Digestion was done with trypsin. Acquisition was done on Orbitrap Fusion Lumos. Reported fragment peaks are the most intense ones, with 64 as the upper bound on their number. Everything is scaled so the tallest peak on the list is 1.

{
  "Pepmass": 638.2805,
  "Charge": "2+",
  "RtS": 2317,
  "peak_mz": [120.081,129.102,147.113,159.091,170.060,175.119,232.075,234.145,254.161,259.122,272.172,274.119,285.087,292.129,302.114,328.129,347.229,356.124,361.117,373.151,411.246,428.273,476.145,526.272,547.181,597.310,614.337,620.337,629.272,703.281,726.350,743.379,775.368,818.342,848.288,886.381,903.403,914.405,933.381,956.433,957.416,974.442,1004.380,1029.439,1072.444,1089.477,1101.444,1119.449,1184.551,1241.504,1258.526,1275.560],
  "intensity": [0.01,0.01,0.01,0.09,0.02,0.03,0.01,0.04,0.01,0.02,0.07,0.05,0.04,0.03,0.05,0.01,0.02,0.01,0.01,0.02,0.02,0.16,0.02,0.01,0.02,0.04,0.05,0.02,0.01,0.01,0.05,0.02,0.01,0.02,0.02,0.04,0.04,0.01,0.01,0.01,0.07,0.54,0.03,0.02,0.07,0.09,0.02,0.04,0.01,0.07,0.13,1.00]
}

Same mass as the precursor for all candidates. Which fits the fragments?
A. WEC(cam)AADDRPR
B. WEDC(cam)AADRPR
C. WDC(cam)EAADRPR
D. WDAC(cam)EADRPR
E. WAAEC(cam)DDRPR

D, WDAC(cam)EADRPR.

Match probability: 99%
Ion assignments:
  175.12 y1
  272.17 y2
  428.27 y3
  614.34 y5
  743.38 y6
  903.40 y7
  974.44 y8
  1089.48 y9
  302.11 b2
  373.15 b3
  848.29 b7
  1004.38 b8
  1101.44 b9
  254.16 y2-18
  411.25 y3-17
  526.27 y4-17
  597.31 y5-17
  726.35 y6-17
  886.38 y7-17
  956.43 y8-18
  957.42 y8-17
  1072.44 y9-17
  274.12 a2
  629.27 precursor-18(2+)
  1275.56 precursor
  232.08 internal-AC(cam)
  361.12 internal-AC(cam)E
  476.15 internal-DAC(cam)E
  159.09 immonium W